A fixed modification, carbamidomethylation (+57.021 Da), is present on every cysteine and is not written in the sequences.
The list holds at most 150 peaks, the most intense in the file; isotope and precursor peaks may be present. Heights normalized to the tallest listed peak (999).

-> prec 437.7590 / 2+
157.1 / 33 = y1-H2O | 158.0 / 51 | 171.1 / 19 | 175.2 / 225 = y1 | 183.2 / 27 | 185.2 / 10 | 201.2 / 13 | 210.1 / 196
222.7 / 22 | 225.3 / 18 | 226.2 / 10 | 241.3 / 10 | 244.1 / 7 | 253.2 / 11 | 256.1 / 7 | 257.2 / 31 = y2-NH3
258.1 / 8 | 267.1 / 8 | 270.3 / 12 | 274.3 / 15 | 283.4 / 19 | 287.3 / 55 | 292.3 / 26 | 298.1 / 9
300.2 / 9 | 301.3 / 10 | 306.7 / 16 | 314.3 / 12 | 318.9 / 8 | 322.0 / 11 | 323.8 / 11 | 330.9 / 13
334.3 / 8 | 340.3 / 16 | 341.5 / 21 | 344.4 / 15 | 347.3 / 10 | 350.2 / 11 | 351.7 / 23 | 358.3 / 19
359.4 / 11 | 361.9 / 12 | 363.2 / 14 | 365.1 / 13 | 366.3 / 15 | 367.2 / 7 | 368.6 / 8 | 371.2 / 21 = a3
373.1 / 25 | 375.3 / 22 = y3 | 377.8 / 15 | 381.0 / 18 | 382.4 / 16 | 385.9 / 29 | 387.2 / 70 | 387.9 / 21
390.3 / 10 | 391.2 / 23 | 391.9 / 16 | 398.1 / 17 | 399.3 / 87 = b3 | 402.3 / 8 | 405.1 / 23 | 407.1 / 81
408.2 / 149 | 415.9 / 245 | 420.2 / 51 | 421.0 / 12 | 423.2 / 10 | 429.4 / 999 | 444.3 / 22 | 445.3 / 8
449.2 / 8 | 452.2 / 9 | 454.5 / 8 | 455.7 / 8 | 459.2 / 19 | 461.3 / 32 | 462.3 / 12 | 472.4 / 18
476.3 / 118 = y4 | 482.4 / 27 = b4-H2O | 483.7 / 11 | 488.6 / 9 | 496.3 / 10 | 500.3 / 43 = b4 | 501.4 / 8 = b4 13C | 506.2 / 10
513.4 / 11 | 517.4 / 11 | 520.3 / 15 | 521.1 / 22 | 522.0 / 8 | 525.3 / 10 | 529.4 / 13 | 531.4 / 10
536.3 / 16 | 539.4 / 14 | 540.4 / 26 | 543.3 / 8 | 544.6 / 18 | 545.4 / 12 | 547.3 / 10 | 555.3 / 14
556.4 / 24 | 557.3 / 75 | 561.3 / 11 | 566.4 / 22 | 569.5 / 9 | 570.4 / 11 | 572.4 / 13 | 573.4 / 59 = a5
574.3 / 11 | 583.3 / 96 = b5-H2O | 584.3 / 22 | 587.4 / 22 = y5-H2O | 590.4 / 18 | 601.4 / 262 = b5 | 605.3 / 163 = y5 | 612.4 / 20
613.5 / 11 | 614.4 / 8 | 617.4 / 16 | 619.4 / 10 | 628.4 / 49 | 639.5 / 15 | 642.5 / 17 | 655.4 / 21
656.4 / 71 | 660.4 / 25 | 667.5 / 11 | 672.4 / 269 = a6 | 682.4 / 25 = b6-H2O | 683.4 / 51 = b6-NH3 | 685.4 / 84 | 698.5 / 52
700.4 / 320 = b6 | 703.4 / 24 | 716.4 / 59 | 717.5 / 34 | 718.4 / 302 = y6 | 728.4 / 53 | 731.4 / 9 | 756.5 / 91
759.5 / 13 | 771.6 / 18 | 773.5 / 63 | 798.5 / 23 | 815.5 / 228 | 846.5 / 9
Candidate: RLETTVR (0.99)
Modifications: none
Formula: C36H67N13O12
Bonds covered: 6 of 6
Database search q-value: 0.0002
Measured neutral mass: 873.503 Da

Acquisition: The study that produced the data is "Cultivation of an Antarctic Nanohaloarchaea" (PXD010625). Cell pellet bead-beaten in RIPA buffer; proteins separated on 3-8% Tris-acetate gel, silver-stained, sliced by size range, reduced, alkylated, trypsin-digested in gel; nanoLC-MS/MS on Orbitrap Fusion Lumos. The proteins had been digested by trypsin. Data were collected on Orbitrap Fusion Lumos. Fragment masses are of low resolution, good to about 0.5 m/z.